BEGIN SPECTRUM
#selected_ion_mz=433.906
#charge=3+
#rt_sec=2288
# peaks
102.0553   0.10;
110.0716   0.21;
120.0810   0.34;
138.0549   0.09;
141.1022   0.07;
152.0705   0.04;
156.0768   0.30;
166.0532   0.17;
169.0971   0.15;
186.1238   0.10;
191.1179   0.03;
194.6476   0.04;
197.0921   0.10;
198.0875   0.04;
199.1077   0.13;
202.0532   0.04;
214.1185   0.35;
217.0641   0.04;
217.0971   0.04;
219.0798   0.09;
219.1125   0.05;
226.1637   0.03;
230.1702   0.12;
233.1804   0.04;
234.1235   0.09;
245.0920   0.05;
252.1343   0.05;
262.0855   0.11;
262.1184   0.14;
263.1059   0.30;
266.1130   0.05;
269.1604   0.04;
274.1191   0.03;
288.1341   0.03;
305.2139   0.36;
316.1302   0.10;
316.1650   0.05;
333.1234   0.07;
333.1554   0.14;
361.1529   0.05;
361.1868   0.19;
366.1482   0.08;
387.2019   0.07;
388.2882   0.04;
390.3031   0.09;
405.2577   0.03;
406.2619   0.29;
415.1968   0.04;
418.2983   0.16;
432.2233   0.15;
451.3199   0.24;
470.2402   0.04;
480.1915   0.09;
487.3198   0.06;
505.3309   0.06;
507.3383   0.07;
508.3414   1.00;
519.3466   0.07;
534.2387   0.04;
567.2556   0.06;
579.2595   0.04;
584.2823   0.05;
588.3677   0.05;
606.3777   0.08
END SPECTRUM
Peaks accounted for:
m/z 451.3199: y1 +K(+304.21)
m/z 226.1637: y1++
m/z 508.3414: y2 +G
m/z 214.1185: b2 +VN
m/z 361.1868: b3 +F
m/z 432.2233: b4 +A
m/z 579.2595: b5 +M(+15.99)
m/z 197.0921: b2-NH3
m/z 415.1968: b4-NH3
m/z 186.1238: a2
m/z 333.1234: internal-AM(+15.99)N
m/z 333.1554: internal-NFA
m/z 361.1529: internal-M(+15.99)NV
m/z 366.1482: internal-FAM(+15.99)
m/z 480.1915: internal-NFAM(+15.99)
m/z 120.0810: F immonium
m/z 305.2139: cleaved tag
Potential peptides:
#1 VNFAM(+15.99)NVGK(+304.21): 0.99
Mods: oxidation on M5 and a TMTpro tag on K9
Chemical formula: C51[13C]7H95N13[15N]2O16S
Theoretical neutral mass: 1298.6977 Da
Intensity explained: 45%
Backbone bonds with an ion: 6 of 8
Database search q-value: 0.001
From protein: Pyruvate kinase PKM (PKM, P14618)
Protein positions: 490-498
Organism: Homo sapiens

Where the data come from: The sample originates from Homo sapiens. The sample: strain: PC3; fraction: 8. The protease here was trypsin. The fragmentation method was HCD, and the measurements were made on Q Exactive.